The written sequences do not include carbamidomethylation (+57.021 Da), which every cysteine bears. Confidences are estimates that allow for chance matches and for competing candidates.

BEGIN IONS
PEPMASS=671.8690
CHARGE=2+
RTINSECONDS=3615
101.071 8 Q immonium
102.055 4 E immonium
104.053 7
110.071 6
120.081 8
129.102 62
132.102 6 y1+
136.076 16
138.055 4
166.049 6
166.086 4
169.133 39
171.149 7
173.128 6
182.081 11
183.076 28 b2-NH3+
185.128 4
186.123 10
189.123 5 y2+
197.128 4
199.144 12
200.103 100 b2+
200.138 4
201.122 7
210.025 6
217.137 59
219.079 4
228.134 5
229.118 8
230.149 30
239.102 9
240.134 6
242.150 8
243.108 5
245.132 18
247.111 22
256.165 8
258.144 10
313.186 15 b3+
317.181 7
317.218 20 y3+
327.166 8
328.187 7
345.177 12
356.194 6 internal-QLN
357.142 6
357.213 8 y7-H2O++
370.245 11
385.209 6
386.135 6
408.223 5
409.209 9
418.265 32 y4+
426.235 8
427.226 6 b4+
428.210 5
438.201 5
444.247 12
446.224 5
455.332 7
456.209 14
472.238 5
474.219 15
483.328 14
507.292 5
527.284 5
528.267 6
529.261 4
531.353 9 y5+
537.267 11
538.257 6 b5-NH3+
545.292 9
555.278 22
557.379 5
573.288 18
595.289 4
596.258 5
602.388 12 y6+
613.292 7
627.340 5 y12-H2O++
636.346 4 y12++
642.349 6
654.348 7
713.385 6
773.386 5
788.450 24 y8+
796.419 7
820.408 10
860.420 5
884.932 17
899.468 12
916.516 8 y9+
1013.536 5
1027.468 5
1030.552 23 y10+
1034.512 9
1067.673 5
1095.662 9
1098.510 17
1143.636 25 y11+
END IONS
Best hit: AQLNQGEAITKGL 99%
Modifications: none
Formula: C57H99N17O20
Monoisotopic mass: 1341.7252 Da
Precursor mass error: -1.3 ppm
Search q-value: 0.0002
Observed mass: 1341.723 Da
Order not fixed by the main ion series: G6-E7

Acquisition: The sample analysed here came from Homo sapiens. Proteins were proteolysed with chymotrypsin. The fragmentation method was HCD, and the measurements were made on Q Exactive Plus.